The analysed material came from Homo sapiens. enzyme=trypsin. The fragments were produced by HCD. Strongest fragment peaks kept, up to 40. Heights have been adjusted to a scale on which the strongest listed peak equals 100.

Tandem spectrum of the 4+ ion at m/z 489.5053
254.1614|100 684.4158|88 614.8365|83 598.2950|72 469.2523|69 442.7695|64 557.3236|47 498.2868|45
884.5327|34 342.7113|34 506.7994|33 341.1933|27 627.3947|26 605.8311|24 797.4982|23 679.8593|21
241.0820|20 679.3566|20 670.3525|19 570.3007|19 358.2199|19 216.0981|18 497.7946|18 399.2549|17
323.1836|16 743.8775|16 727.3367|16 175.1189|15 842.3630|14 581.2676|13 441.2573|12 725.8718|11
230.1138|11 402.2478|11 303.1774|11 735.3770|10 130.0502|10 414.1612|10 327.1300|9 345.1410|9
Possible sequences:
1. RPSQEEDTQSIGPKVQR [99%]
Molecular formula: C80H135N27O30 | Calculated monoisotopic mass: 1953.9868 Da | Matched intensity: 93% | From protein: Cryptochrome-1 (CRY1, Q16526) | Location: 566-582 | Organism: Homo sapiens | Observed mass: 1953.992 Da | Residues whose order the peaks leave open: R1-P2, P13-K14
Explained peaks: y1 at 175.1189 | internal-SQ at 216.0981 | internal-TQ at 230.1138 | b2 at 254.1614 | y2 at 303.1774 | b3-H2O at 323.1836 | internal-SQE-H2O at 327.1300 | b3 at 341.1933 | y6²⁺ at 342.7113 | internal-SQE at 345.1410 | y7²⁺ at 399.2549 | y3 at 402.2478 | a4 at 441.2573 | y8²⁺ at 442.7695 | b4 at 469.2523 | y9-H2O²⁺ at 497.7946 | y9-NH3²⁺ at 498.2868 | y9²⁺ at 506.7994 | y10²⁺ at 557.3236 | a5 at 570.3007 | b5-NH3 at 581.2676 | b5 at 598.2950 | y11-H2O²⁺ at 605.8311 | y11²⁺ at 614.8365 | y5 at 627.3947 | y12-H2O²⁺ at 670.3525 | y12²⁺ at 679.3566 | y12²⁺ isotope at 679.8593 | y6 at 684.4158 | b6 at 727.3367 | y13²⁺ at 743.8775 | y7 at 797.4982 | b7 at 842.3630 | y8 at 884.5327